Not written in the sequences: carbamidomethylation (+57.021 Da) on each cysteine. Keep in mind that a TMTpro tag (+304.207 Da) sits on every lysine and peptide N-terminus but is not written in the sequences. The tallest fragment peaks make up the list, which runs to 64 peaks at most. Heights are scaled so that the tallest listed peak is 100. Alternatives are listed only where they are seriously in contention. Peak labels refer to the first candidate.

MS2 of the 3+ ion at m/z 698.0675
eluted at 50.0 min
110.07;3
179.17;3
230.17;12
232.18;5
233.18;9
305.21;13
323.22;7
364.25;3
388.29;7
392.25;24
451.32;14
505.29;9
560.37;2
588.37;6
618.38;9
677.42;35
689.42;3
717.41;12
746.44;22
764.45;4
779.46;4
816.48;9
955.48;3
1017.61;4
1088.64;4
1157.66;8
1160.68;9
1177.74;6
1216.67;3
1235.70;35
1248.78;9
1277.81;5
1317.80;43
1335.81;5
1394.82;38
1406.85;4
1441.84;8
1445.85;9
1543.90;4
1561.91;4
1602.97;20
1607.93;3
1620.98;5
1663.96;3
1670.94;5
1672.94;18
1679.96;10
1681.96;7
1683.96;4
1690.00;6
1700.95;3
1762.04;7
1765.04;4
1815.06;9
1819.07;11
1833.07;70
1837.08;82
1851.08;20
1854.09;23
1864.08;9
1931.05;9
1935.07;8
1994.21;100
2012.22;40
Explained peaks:
y1 451.32
y3 677.42
y9 1700.95
b1 392.25
b3 588.37
b4 717.41
b5 816.48
b6 1248.78
y4-H3PO4 746.44
y6-H3PO4 1277.81
y7-H3PO4 1406.85
y9-H3PO4 1602.97
b7-H3PO4 1317.80
b9-H3PO4 1543.90
a1 364.25
a3 560.37
a4 689.42
intact tag 305.21
Proposed peptide: SPVEVKS[+79.9663]PEK
Confidence: high, 98%
Modifications: phosphorylation on S7; Chemical formula: C72[13C]21H158N15[15N]6O29P; Error: +0.4 ppm; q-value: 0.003; Species: Rattus norvegicus; Measured neutral mass: 2091.181 Da

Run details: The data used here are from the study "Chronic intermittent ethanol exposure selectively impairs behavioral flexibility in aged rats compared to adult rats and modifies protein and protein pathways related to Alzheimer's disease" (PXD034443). The specimen is from Rattus norvegicus. Experimental condition: material: hippocampus; time: aged (70 weeks old at start); tmt mix: ethanol gavage and water gavage rats; fraction: 23. Proteolysis: trypsin. The measurements were made on Q Exactive HF.